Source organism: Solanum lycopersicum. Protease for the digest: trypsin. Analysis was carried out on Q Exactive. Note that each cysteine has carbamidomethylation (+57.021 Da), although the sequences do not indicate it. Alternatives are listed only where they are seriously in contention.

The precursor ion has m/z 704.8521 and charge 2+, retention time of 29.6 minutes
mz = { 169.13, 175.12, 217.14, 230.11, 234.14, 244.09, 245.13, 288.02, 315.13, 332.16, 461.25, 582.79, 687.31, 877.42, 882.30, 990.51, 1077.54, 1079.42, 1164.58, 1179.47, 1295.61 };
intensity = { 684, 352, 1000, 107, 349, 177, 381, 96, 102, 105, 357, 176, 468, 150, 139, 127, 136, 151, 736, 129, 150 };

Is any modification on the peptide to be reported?
None.

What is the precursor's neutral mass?
Mass (neutral) 1407.690 Da, computed as (m/z − 1.00728) × 2.

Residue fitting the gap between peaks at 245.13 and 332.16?
That is a gap of 87.03, so it matches serine (S) (residue mass 87.03).

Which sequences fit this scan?
IMSSIEQKEESK
Confidence: 99%
Next best: n/a

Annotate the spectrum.
217.14 is a2, 234.14 is y2, 245.13 is b2, 332.16 is b3, 582.79 is y10²⁺, 877.42 is y7, 990.51 is y8, 1077.54 is y9, 1164.58 is y10, 1295.61 is y11

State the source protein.
14-3-3 domain-containing protein (A0A3Q7GCH0), residues 142 to 153 (not unique: other genes encoding it, 2).

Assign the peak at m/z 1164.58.
The identity of the m/z 1164.58 peak is y10: the last 10 residues (SSIEQKEESK), charge 1+.